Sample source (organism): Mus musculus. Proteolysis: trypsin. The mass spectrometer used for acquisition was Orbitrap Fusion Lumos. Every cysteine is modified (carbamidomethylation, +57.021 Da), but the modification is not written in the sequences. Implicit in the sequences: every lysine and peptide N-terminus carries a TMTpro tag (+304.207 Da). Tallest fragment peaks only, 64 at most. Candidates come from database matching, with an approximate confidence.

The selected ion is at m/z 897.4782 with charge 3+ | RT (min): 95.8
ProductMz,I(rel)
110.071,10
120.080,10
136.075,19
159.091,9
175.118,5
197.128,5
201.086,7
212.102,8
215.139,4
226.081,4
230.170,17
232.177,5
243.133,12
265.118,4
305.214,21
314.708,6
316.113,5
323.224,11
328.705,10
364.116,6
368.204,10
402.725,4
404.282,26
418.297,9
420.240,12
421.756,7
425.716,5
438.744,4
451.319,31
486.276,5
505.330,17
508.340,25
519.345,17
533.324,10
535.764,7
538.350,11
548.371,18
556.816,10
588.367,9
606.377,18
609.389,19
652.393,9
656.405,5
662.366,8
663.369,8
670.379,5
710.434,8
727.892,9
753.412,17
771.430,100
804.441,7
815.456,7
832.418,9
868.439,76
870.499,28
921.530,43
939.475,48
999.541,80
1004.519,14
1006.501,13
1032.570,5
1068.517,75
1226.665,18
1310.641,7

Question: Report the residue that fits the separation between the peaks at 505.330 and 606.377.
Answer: It works out to 101.047, which fits threonine (T) (residue mass 101.048).

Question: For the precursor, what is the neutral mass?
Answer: 2689.413 Da, which is the difference m/z − 1.00728 multiplied by 3.

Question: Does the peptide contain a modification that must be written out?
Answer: Yes, this peptide has oxidation on M4.

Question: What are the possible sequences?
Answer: VTTM[Oxidation]DAELEFAIQPNTTGK (0.99)

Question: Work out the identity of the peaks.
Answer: y1 451.32; y2 508.34; y3 609.39; y4 710.43; y6 921.53; b1 404.28; b2 505.33; b3 606.38; b4 753.41; b5 868.44; b6 939.48; b7 1068.52; b9 1310.64; y7-NH3 1032.57; b3-H2O 588.37; b5-CH4SO 804.44; b7-CH4SO 1004.52; AE internal 201.09; PN internal 212.10; EL-CO internal 215.14; EL internal 243.13; DAE internal 316.11; TM[Oxidation]D internal 364.12; immonium F 120.08; tag ion 305.21
Probable second peptide in the scan: LTHDVELNLDYEMYNSK, 3+, precursor 898.13. Ions: b2 519.35; y2 538.35; y3 652.39; b3 656.41; b4 771.43; y4 815.46; b5 870.50; b6 999.54; b8 1226.67